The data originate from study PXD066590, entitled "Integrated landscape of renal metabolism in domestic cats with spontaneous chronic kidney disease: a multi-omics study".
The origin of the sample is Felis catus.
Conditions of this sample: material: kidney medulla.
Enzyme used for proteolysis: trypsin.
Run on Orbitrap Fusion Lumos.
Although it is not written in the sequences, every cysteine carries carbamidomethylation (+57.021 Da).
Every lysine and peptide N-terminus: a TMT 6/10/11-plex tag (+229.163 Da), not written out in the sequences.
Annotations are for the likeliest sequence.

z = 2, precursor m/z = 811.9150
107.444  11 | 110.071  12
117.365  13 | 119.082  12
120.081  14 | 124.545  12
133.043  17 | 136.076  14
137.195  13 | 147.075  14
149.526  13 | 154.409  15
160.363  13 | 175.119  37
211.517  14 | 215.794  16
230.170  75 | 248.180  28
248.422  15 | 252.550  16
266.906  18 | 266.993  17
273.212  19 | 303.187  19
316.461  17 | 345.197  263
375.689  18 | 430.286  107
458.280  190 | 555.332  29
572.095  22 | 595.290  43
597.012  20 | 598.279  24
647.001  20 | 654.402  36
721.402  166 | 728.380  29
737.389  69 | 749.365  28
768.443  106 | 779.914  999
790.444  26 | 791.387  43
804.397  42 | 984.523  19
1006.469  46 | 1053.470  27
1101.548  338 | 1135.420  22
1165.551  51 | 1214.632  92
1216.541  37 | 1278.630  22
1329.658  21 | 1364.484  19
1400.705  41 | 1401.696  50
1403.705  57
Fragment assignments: 175.119 is y1 +R; 1165.551 is y9; 1278.630 is y10 +I; 345.197 is b1 +D; 458.280 is b2 +I; 555.332 is b3 +P; 654.402 is b4 +V; 768.443 is b5 +N; 791.387 is y6-CH4SO; 1101.548 is y9-CH4SO; 1214.632 is y10-CH4SO; 430.286 is a2; 779.914 is p-CH4SO 2+; 133.043 is immonium C(cam); 136.076 is immonium Y; 230.170 is tag ion
Candidate sequences:
#1 DIPVNPM[Oxidation]CIYR, firm
Chemical formula: C68[13C]4H116N17[15N]O20S2; Mass error: -0.3 ppm; Share of listed intensity explained: 67%; Backbone bonds with an ion: 6 of 10; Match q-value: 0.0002; Measured neutral mass: 1621.815 Da; Residues the ladder does not order: P6-Y10